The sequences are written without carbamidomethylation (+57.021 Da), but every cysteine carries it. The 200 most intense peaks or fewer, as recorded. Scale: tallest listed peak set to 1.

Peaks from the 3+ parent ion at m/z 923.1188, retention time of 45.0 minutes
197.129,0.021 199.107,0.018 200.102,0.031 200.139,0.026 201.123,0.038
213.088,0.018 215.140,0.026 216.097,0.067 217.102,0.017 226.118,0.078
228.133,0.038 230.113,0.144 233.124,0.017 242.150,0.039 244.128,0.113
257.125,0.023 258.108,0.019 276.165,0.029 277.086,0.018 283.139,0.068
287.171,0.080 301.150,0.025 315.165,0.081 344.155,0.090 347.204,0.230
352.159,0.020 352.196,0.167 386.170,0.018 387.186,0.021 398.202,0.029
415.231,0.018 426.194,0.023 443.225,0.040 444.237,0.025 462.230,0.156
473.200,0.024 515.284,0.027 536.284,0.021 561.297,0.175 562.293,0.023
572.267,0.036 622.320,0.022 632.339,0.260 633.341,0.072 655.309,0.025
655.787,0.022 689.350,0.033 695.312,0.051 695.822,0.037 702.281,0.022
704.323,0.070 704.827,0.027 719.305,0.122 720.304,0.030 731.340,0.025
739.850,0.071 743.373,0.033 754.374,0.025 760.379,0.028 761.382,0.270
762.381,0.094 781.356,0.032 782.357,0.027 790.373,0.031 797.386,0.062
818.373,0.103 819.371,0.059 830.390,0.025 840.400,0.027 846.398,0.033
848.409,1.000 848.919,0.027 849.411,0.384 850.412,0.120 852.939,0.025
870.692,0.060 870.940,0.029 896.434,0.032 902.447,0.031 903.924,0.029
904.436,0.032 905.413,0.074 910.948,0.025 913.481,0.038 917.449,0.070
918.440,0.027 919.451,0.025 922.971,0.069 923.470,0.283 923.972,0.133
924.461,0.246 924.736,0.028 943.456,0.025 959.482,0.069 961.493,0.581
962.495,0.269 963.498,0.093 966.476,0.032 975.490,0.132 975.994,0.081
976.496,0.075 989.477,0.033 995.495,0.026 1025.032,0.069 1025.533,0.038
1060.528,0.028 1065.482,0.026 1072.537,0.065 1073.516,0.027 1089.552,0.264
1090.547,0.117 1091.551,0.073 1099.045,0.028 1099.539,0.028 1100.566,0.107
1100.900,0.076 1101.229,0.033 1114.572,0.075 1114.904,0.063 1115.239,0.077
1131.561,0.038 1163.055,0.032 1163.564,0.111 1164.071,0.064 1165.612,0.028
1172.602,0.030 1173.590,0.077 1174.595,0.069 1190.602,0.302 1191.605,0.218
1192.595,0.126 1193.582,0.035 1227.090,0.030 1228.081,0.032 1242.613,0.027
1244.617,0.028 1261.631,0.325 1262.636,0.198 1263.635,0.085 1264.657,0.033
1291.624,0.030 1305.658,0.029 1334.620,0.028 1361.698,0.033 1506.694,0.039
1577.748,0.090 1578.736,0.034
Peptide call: VSGAQEM[Oxidation]VSSAKDTVATQLSEAVDATR (0.99)
Error: +0.1 ppm
Cleavages seen: 21 of 26
Protein: Perilipin-3 (PLIN3, O60664)
Protein positions: 129-155
Species: Homo sapiens
Measured neutral mass: 2766.335 Da
Peak identities: 200.10 (internal AQ), 200.14 (internal AK), 201.12 (internal TV), 216.10 (internal SGA), 217.10 (internal SGA M+1), 226.12 (b3-H2O), 230.11 (internal TQ), 242.15 (internal QL), 244.13 (b3), 257.13 (internal GAQ), 258.11 (internal QE), 276.17 (y2), 277.09 (internal EM[Oxidation]), 283.14 (internal ATQ-H2O), 287.17 (a4), 301.15 (internal ATQ), 315.17 (b4), 344.16 (internal SGAQ), 347.20 (y3), 387.19 (internal DTVA), 415.23 (a5), 426.19 (b5-NH3), 443.23 (b5), 462.23 (y4), 561.30 (y5), 572.27 (b6), 622.32 (y12-H2O 2+), 632.34 (y6), 633.34 (y6 M+1), 695.31 (b14-H2O 2+), 702.28 (b7-NH3), 704.32 (b14 2+), 704.83 (b14 2+ M+1), 719.31 (b7), 720.30 (b7 M+1), 743.37 (y7-H2O), 754.37 (b8-CH4SO), 761.38 (y7), 762.38 (y7 M+1), 790.37 (a8), 818.37 (b8), 819.37 (b8 M+1), 830.39 (y8-H2O), 848.41 (y8), 849.41 (y8 M+1), 850.41 (y8 M+2), 852.94 (y16 2+), 903.92 (b18 2+), 905.41 (b9), 917.45 (p-NH3 3+), 961.49 (y9), 962.50 (y9 M+1), 963.50 (y9 M+2), 966.48 (y19-H2O 2+), 975.49 (y19 2+), 975.99 (y19 2+ M+1), 976.50 (y19 2+ M+2), 1025.03 (y20 2+), 1025.53 (y20 2+ M+1), 1072.54 (y10-NH3), 1089.55 (y10), 1090.55 (y10 M+1), 1091.55 (y10 M+2), 1163.06 (y22 2+), 1172.60 (y11-H2O), 1190.60 (y11), 1191.61 (y11 M+1), 1227.09 (y23 2+), 1244.62 (y12-NH3), 1261.63 (y12), 1262.64 (y12 M+1), 1263.64 (y12 M+2), 1334.62 (y26 2+), 1506.69 (b15), 1577.75 (b16)

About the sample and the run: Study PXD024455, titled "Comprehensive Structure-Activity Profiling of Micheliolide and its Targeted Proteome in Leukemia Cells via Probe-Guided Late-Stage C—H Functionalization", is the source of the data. This sample is of Homo sapiens origin. enzyme=trypsin. Instrument: Q Exactive Plus, HCD.